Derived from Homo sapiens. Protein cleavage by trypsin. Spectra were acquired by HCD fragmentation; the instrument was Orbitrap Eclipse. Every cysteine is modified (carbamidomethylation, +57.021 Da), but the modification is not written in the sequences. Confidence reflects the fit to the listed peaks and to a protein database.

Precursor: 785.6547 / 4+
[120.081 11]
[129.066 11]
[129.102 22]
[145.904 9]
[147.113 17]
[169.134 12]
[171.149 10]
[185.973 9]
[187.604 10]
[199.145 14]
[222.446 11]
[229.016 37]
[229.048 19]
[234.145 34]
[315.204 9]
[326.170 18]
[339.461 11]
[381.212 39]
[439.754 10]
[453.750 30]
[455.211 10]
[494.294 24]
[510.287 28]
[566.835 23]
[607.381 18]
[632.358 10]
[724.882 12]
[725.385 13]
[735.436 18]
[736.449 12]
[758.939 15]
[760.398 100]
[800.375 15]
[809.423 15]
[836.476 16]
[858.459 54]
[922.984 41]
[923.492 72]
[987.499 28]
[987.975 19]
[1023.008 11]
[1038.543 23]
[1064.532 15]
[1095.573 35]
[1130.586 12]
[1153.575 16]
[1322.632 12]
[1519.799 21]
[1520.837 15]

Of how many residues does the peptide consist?
Residues: 28.

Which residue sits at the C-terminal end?
K, that is, lysine.

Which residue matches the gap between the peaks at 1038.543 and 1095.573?
Here the gap is 57.030, a match for glycine (G) with its residue mass of 57.021.

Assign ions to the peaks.
147.113: y1
234.145: y2
381.212: y3
494.294: y4
607.381: y5
735.436: y6
836.476: y7
1038.543: y9
1095.573: y10
1064.532: y19++
199.145: b2
800.375: b7
724.882: b12++
1519.799: b13
760.398: b13++
858.459: b15++
922.984: b16++
987.499: b17++
1023.008: b18++
129.102: y1-H2O
453.750: y8-NH3++
171.149: a2
129.066: internal AG
326.170: internal PVE
455.211: internal PVEE
120.081: immonium F
725.385: b12++ M+1
923.492: b16++ M+1

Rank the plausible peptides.
VVEKDNDVLLHWAPVEEAGDSTQILFSK
Certainty: confident

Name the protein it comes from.
TBC1 domain family member 17 (TBC1D17, Q9HA65), residues 37 to 64.

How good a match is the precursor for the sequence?
The m/z calculates to 785.6541, so the error is +0.7 ppm.

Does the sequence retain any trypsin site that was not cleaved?
The sequence shows 1: after K4.

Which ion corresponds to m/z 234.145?
Ion y2 is the peak at m/z 234.145: the last 2 residues (SK), charge 1+.